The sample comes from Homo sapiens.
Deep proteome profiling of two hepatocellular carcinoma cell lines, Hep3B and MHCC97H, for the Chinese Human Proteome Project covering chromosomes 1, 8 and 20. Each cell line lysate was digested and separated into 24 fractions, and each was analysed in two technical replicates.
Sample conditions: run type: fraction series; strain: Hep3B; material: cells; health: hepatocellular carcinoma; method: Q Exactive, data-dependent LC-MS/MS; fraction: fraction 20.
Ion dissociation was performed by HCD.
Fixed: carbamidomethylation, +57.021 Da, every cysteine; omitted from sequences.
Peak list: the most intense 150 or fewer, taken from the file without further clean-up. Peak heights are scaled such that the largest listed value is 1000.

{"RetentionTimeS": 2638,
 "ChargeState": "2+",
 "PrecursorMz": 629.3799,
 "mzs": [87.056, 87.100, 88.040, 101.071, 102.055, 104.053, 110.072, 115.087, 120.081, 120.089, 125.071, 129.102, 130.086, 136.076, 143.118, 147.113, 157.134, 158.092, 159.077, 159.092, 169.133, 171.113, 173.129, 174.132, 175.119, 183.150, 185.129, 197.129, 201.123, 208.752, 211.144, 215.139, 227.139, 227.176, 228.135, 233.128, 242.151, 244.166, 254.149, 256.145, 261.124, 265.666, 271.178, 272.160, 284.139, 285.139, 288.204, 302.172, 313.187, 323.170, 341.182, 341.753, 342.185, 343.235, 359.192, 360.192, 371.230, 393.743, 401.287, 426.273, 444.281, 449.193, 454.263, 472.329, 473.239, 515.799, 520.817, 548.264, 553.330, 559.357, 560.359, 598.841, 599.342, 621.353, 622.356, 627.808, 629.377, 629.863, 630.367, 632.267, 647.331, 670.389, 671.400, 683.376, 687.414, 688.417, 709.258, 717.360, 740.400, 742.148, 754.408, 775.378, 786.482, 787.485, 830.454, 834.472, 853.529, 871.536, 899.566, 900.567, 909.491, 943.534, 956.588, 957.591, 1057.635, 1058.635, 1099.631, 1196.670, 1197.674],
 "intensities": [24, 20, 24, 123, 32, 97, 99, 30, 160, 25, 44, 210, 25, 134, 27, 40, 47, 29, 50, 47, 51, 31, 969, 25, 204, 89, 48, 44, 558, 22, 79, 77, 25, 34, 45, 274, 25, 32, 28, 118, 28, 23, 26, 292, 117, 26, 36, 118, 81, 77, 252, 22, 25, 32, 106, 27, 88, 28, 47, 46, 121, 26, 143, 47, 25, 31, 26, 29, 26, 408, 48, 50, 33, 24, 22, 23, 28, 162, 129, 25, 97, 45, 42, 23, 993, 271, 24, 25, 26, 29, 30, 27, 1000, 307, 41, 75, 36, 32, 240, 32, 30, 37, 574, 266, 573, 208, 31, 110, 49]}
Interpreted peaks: y1+ 175.119 | y2+ 288.204 | y3+ 401.287 | y4+ 472.329 | y5+ 559.357 | y6+ 687.414 | y7+ 786.482 | y7++ 393.743 | y8+ 899.566 | y9+ 956.588 | y10+ 1057.635 | b2+ 201.123 | b3+ 302.172 | b4+ 359.192 | y1-NH3+ 158.092 | y2-NH3+ 271.178 | y6-NH3+ 670.389 | b4-H2O+ 341.182 | b5-H2O+ 454.263 | b6-H2O+ 553.330 | a2+ 173.129 | precursor++ 629.377 | GL-CO internal 143.118 | AL-CO internal 157.134 | TG internal 159.077 | GL internal 171.113 | AL internal 185.129 | LT-H2O internal 197.129 | LT internal 215.139 | LL internal 227.176 | VQ internal 228.135 | LTG-H2O internal 254.149 | LTG internal 272.160 | TGLV internal 371.230 | Q immonium 101.071 | a2+ M+1 174.132 | b4-H2O+ M+1 342.185 | b4+ M+1 360.192 | y5+ M+1 560.359 | y6+ M+1 688.417 | y7+ M+1 787.485 | y8+ M+1 900.567 | y9+ M+1 957.591 | y10+ M+1 1058.635
Ranking: {"SLTGLVQSALLR": "99%"}
Modifications: none | Calculated monoisotopic mass: 1256.7452 Da | Precursor error: +0.0 ppm | Explained intensity: 70% | Bond coverage: 10 of 11 | Neutral mass: 1256.745 Da | Residues whose order the peaks leave open: S1-L2